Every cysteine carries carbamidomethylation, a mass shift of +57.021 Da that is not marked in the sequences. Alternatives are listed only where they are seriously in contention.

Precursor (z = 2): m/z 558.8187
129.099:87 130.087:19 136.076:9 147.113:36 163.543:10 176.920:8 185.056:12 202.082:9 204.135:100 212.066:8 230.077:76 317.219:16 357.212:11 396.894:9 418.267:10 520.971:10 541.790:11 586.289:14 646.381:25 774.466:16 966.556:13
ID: DNIKDITIGK (99%)
Formula: C48H85N13O17
Theoretical neutral mass: 1115.6186 Da
Mass error: +3.8 ppm
Backbone bonds with an ion: 8 of 9
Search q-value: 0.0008
Source protein: Methyl-accepting chemotaxis protein (HMPREF9195_00557, A0AA87TFQ9)
Protein positions: 181-190
Fragment matches: 204.135 is y2, 230.077 is b2, 147.113 is y1, 646.381 is y6, 130.087 is y1-NH3, 317.219 is y3, 774.466 is y7, 586.289 is b5, 357.212 is internal IKD, 418.267 is y4, 202.082 is a2, 212.066 is b2-H2O

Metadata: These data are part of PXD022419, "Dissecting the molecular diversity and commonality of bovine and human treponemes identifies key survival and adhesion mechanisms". Experimental condition: material: cell pellet. Enzyme used for proteolysis: trypsin. Acquisition instrument: Q Exactive.